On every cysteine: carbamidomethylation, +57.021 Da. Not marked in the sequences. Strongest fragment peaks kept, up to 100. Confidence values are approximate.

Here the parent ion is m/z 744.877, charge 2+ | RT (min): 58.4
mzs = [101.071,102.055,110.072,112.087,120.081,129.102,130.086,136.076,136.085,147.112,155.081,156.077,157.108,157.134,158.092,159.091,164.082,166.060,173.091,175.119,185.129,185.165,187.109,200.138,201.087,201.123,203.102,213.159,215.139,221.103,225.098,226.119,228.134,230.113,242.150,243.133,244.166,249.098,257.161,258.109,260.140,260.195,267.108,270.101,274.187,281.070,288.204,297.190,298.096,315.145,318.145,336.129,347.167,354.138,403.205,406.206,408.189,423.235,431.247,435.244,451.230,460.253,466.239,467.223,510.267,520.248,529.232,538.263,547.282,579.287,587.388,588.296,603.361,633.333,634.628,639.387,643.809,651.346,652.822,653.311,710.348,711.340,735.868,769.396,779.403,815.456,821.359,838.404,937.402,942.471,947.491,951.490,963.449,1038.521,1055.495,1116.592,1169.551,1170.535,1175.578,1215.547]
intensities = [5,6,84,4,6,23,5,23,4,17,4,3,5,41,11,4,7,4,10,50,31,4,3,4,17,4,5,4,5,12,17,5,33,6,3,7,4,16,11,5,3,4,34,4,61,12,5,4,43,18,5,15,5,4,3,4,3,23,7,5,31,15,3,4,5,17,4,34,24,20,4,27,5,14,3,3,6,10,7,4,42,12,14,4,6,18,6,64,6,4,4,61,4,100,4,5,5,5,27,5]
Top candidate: ALEHSIQYSGEVR (99%)
Chemical formula: C64H101N19O22; Share of listed intensity explained: 71%; Protein: Catalase (CAT, P04040); Protein positions: 418-430; Protein's organism: Homo sapiens; Neutral mass: 1487.739 Da; Residues the ladder does not order: A1-L2, G10-E11
Peak identities: Q immonium (101.071), E immonium (102.055), H immonium (110.072), R-17 immonium (112.087), Y immonium (136.076), y1-18 (157.108), a2 (157.134), y1-17 (158.092), y1 (175.119), b2 (185.129), internal SI (201.123), internal LE-28 (215.139), internal HS (225.098), internal IQ (242.150), internal LE (243.133), internal EH-18 (249.098), y2-17 (257.161), internal EH (267.108), y2 (274.187), internal EHS-18 (336.129), y6-17^2+ (347.167), internal EHS (354.138), a4 (423.235), b4 (451.230), y4 (460.253), internal HSIQ (466.239), internal LEHS (467.223), a5 (510.267), b5-18 (520.248), b5 (538.263), y5 (547.282), y10-18^2+ (579.287), y10^2+ (588.296), b6-18 (633.333), y11-18^2+ (643.809), b6 (651.346), y11^2+ (652.822), y6 (710.348), precursor-18^2+ (735.868), b7 (779.403), y7 (838.404), b8 (942.471), y8 (951.490), y9 (1038.521), y10 (1175.578)

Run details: Source organism: Homo sapiens. Fragmentation = HCD.